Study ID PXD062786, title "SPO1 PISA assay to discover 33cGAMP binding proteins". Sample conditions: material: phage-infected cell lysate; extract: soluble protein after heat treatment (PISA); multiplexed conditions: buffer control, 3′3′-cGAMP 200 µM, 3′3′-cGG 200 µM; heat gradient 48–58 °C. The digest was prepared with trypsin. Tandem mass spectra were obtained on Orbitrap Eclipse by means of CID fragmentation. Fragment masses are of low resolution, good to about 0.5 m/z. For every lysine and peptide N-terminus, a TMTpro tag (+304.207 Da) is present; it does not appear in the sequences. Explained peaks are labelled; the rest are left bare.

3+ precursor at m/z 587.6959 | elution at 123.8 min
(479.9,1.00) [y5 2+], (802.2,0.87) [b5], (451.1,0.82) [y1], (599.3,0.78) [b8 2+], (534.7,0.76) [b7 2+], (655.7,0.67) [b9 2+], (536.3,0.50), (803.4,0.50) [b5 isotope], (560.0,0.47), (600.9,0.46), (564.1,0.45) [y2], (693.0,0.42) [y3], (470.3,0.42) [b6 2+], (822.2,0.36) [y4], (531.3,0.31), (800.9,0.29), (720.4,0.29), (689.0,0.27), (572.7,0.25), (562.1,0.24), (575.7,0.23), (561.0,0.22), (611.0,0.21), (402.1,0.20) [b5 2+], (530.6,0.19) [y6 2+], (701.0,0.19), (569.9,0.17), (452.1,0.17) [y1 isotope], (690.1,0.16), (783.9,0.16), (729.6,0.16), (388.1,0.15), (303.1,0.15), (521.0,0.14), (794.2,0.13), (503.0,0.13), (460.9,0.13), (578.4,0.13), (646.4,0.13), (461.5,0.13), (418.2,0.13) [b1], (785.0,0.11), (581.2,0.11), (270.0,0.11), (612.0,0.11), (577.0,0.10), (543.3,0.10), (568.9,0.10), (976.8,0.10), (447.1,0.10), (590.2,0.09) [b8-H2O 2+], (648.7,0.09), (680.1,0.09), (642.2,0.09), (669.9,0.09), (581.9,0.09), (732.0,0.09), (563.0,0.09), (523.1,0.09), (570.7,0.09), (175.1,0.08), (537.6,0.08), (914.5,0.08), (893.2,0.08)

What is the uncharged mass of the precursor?
1760.066 Da, obtained as 3 × (m/z − 1.00728).

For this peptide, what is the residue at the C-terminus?
K, lysine.

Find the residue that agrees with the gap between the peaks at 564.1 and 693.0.
For a gap of 128.9, the match is glutamate (E), with residue mass 129.0.

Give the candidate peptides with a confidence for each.
1. IVALTHEELK | confident

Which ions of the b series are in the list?
b1, b5, b6, b7, b8 and b9.

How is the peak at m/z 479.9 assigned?
Peak at m/z 479.9, assigned y5 2+: the last 5 residues (HEELK), charge 2+.

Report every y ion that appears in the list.
y1, y2, y3, y4, y5 and y6.